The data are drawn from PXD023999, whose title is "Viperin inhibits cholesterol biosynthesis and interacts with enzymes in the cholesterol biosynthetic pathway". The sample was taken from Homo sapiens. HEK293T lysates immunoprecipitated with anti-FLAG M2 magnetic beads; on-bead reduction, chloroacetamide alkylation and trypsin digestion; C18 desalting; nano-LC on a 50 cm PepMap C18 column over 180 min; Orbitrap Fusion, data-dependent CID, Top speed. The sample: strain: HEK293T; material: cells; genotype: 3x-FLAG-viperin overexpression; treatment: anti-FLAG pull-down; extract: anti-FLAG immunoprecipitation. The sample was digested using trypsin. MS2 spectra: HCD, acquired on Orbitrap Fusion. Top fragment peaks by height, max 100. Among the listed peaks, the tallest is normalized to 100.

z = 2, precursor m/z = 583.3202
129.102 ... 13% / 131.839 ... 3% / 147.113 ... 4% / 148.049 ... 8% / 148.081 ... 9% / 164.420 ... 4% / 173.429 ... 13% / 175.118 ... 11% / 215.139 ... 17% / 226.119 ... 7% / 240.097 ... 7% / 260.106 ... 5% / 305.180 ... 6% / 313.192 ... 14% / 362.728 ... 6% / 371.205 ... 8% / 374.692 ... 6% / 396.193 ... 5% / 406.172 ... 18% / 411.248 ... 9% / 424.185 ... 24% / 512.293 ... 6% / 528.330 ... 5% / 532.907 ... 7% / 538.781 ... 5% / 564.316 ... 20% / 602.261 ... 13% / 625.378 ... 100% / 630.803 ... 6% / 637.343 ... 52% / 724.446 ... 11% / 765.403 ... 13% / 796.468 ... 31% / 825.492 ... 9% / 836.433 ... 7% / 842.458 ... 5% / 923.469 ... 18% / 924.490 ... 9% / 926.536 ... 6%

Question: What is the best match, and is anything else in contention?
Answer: [Gln->pyro-Glu]-QQTTVPQKPR
ID confidence: 0.99

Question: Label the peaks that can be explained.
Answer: 175.118 y1; 240.097 b2; 313.192 y5 2+; 362.728 y6 2+; 424.185 b4-H2O; 528.330 y4; 625.378 y5; 724.446 y6; 825.492 y7; 926.536 y8

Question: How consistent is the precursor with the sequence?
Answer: Since the calculated m/z is 583.3198, the error works out to +0.6 ppm.

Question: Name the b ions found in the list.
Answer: b2.